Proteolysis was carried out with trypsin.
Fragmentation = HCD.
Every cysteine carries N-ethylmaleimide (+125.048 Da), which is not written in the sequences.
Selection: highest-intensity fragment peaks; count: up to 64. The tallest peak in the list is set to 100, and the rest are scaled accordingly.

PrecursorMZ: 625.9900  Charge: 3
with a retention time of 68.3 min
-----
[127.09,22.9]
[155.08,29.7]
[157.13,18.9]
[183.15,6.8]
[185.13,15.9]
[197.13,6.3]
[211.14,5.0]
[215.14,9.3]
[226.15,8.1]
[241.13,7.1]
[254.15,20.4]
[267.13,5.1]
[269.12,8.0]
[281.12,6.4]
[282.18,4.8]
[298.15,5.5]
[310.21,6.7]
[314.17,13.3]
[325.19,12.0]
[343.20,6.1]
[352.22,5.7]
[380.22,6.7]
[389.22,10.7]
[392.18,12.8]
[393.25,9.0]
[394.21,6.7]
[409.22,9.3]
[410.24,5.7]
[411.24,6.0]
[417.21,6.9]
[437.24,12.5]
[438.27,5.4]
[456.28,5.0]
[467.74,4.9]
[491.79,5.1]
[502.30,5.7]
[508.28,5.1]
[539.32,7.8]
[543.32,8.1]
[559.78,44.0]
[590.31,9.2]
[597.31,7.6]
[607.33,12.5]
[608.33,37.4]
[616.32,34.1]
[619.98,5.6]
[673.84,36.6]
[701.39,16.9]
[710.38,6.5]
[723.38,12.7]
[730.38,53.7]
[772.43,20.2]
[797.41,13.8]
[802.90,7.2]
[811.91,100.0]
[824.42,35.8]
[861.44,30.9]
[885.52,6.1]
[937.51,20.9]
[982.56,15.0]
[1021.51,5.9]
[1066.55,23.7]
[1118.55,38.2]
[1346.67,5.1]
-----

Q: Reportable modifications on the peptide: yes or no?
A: Modifications to report: none.

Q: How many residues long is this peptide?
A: Number of residues: 17.

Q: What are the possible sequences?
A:
* GPVYIDLPSHSLSTFSR 99%

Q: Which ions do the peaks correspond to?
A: a2+ at 127.09; b2+ at 155.08; int LP-CO at 183.15; int PV at 197.13; int LP at 211.14; a3+ at 226.15; b3+ at 254.15; a4+ at 389.22; int YID at 392.18; y3+ at 409.22; b4+ at 417.21; y8++ at 467.74; y10++ at 559.78; y11++ at 616.32; precursor-H2O+++ at 619.98; y12++ at 673.84; y6+ at 710.38; y13++ at 730.38; y7+ at 797.41; y14-H2O++ at 802.90; y14++ at 811.91; y15++ at 861.44; y9+ at 1021.51; y10+ at 1118.55; y12+ at 1346.67

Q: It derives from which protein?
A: BY PROTMAP: gi|472580907|gb|EMS18674.1| mitochondrial metallopeptidase [Rhodosporidium toruloides NP11] gi|647403447|emb|CDR49561.1| RHTO0S28e00474g1_1 [Rhodosporidium toruloides] (FGENESH: predicted gene_5.243, A0A0K3CE38, Rhodotorula toruloides), residues 211 to 227 (shared; other genes: 1).

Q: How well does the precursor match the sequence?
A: By calculation the m/z is 625.9915, which means an error of -2.4 ppm.

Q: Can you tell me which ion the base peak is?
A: The signal at m/z 811.91 is annotated y14++: the last 14 residues (YIDLPSHSLSTFSR), charge 2+.